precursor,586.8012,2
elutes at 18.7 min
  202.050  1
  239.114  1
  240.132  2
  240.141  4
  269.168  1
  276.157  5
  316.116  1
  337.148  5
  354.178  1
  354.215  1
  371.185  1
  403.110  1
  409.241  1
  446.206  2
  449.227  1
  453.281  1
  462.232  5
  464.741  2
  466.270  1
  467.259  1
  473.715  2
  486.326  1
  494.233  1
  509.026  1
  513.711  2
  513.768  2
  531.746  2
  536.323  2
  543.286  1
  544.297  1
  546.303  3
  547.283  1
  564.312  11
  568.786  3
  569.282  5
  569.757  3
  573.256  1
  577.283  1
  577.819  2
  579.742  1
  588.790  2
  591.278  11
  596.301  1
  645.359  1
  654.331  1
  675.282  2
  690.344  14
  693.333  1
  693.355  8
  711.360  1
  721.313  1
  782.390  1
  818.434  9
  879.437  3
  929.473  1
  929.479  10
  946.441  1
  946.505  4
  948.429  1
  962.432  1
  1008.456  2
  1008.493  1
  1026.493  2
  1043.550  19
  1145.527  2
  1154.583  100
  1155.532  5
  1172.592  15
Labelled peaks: y2 = 276.16, b3-H2O = 337.15, int(PQK) = 354.22, b7++ = 449.23, int(PQKV) = 453.28, y3 = 462.23, y7-H2O++ = 464.74, y8-NH3++ = 513.77, b5-H2O = 564.31, y4-H2O = 573.26, y4 = 591.28, y5 = 690.34, b6-H2O = 693.36, b6 = 711.36, y6 = 818.43, b7-H2O = 879.44, y7-NH3 = 929.47, y7 = 946.51, b8-H2O = 1008.49, b8 = 1026.49, y8 = 1043.55, precursor = 1172.59
First choice: EPQKVEWEK
Certainty: firm
Modified residues: none
Mass error: +0.4 ppm
Intensity explained: 40%
Source protein: Alanine dehydrogenase (CCNA_03689, A0A0H3CC84)
Residues: 76-84

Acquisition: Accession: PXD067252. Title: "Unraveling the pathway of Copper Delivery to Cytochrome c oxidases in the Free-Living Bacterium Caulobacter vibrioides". The sample analysed here came from Caulobacter vibrioides NA1000. Sample details: strain: NA1000; material: whole cells. Proteins were proteolysed with trypsin. Run on timsTOF Pro.